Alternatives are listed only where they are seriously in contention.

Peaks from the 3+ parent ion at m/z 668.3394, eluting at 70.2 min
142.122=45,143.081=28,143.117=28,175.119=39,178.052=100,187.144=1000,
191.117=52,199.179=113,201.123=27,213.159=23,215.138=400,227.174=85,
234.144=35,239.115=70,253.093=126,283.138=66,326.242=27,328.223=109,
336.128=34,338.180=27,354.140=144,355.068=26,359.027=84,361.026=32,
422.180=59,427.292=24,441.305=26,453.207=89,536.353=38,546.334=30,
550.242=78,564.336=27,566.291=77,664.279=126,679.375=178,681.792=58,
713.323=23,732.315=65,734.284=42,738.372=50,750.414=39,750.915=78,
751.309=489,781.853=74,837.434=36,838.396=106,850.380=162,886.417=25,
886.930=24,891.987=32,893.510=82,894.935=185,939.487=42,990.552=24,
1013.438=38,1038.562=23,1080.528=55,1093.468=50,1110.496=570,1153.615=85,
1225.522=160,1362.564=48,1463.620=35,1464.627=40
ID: TIIIVTHDPYVSNQC[+57.0215]SR, 0.99
PTMs: carbamidomethylation on C15
Monoisotopic mass: 2001.9942 Da
Precursor error: +1.1 ppm
Bond coverage: 14 of 16
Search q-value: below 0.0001
Protein match: ABC transporter domain-containing protein (BATR1942_20275, A0ABM5M4A2)
Protein's organism: Bacillus atrophaeus
Order taken from the database: T1-I2, C15-S16
Annotation: 175.119 -> y1, 422.180 -> y3, 550.242 -> y4, 664.279 -> y5, 751.309 -> y6, 850.380 -> y7, 1013.438 -> y8, 1110.496 -> y9, 1225.522 -> y10, 1362.564 -> y11, 681.792 -> y11(2+), 1463.620 -> y12, 732.315 -> y12(2+), 781.853 -> y13(2+), 838.396 -> y14(2+), 894.935 -> y15(2+), 215.138 -> b2, 328.223 -> b3, 441.305 -> b4, 893.510 -> b8, 990.552 -> b9, 1153.615 -> b10, 734.284 -> y6-NH3, 1093.468 -> y9-NH3, 886.417 -> y15-NH3(2+), 187.144 -> a2, 199.179 -> internal-II-CO, 201.123 -> internal-VT, 213.159 -> internal-IV, 227.174 -> internal-II, 239.115 -> internal-TH, 253.093 -> internal-HD, 326.242 -> internal-IIV, 336.128 -> internal-THD-H2O, 338.180 -> internal-VTH, 354.140 -> internal-THD, 427.292 -> internal-IIVT, 453.207 -> internal-VTHD, 1464.627 -> y12 isotope

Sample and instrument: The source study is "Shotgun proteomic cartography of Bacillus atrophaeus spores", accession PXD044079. Organism(s): Bacillus atrophaeus ATCC 9372. Recorded for this sample: strain: ATCC 9372; material: spores; extract: SDS-PAGE single band, trypsin digest. Proteolytic enzyme: trypsin. Measured on Q Exactive HF.